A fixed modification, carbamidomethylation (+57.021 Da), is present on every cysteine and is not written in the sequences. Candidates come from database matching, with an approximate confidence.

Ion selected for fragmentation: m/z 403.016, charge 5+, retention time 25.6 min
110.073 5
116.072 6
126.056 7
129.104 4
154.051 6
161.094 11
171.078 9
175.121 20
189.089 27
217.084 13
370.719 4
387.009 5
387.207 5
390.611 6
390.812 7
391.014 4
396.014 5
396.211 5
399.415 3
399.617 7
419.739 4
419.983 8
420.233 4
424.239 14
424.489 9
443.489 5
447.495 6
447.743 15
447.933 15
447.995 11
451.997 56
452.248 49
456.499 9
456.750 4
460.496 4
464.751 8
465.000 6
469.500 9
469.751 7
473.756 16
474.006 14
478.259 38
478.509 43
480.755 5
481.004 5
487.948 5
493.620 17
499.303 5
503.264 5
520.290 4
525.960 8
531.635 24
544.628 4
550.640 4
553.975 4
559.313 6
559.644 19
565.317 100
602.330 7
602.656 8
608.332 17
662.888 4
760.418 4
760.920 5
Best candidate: TSETNHTSRPRLKNVDR
Reliability: almost certain, 99%
Formula: C81H139N31O29
Bond coverage: 8 of 16
Precursor neutral mass: 2010.044 Da
Fragment ions: 175.121 is y1 | 503.264 is y4 | 499.303 is y8 2+ | 447.933 is y11 3+ | 493.620 is y12 3+ | 531.635 is y13 3+ | 565.317 is y14 3+ | 608.332 is y15 3+ | 189.089 is b2 | 662.888 is y11-NH3 2+ | 171.078 is b2-H2O | 161.094 is a2 | 399.415 is p-H2O 5+ | 399.617 is p-NH3 5+ | 110.073 is imm H

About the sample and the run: Organism(s): Homo sapiens. The protease used was trypsin. For these spectra the fragmentation method was HCD.